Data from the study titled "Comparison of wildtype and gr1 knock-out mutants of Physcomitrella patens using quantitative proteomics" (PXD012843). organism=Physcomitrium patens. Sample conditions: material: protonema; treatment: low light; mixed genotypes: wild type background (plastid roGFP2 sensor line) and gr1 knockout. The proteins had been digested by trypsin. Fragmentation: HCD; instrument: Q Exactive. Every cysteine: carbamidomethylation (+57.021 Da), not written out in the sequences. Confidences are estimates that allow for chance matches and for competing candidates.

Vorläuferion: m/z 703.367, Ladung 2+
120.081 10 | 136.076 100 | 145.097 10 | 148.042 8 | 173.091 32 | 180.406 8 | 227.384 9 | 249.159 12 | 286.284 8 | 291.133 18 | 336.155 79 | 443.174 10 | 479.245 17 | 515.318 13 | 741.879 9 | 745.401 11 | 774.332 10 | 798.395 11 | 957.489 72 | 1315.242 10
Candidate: TAYLPDETPASLK
Chance of being right: 0.90
Calculated mass: 1404.7137 Da
Explained intensity: 75%
Bonds covered: 5 of 12
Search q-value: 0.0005
Precursor neutral mass: 1404.719 Da
Specificity: one end was not made by the enzyme
Order not fixed by the main ion series: T1-A2, P5-D6, E7-T8, P9-K13
Peak assignments: 136.076: imm Y, 336.155: b(3), 957.489: y(9), 173.091: b(2), 479.245: y(9)^2+, 515.318: y(5), 745.401: y(7), 145.097: a(2), 443.174: int. PDET